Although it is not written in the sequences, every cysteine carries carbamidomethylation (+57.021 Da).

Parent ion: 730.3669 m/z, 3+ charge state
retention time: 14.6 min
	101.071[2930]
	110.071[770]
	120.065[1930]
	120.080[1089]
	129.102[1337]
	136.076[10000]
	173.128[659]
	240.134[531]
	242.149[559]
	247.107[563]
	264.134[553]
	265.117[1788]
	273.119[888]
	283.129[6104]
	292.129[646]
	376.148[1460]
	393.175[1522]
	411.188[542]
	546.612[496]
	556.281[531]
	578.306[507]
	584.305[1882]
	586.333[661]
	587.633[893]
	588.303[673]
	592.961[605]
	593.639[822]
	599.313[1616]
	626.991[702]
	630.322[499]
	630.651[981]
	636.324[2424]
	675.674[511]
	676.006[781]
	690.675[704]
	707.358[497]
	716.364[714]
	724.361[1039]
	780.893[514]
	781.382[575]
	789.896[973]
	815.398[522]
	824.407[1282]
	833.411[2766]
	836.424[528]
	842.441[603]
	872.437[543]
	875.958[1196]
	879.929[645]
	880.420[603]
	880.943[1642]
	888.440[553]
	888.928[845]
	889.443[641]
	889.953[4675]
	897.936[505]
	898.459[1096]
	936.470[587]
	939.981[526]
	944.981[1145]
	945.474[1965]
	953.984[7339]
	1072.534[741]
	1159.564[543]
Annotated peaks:
ion	m/z
y1 +T	120.065
y2 +Y	283.129
y3 +Q	411.188
b3 +SGQ	273.119
b6 +KGK	586.333
b8 +QQ	842.441
b10 +TE	1072.534
b11 +S	1159.564
b14++ +KGS	716.364
b15++ +F	789.896
b16++ +S	833.411
b17++ +I	889.953
b18++ +Q	953.984
y2-H2O	265.117
y3-H2O	393.175
b14-H2O++	707.358
b15-H2O++	780.893
b15-NH3++	781.382
b16-H2O++	824.407
b17-H2O++	880.943
b18-H2O++	944.981
b18-NH3++	945.474
prec-H2O+++	724.361
IQ internal	242.149
QY-CO internal	264.134
QY internal	292.129
imm Q	101.071
imm F	120.080
imm Y	136.076
Best match: SGQKGKQQTESKGSFSIQYT
Confidence: high
Not ruled out: none
Calculated mass: 2188.0760 Da
Precursor mass error: +1.3 ppm
Share of listed intensity explained: 66%
Backbone bonds with an ion: 11 of 19
Protein's organism: Homo sapiens
Termini: one end was not made by the enzyme
Stretches of unproven order: S1-Q3, K4-K6, T9-E10, K12-S14

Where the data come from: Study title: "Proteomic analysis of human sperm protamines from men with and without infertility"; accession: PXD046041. The sample was sourced from Homo sapiens. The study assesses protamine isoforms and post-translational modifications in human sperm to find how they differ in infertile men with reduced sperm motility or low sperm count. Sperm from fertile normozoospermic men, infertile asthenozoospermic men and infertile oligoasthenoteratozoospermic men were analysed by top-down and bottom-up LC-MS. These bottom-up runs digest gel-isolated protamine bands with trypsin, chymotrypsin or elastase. Cleaved with chymotrypsin. Which instrument? Orbitrap Fusion Lumos.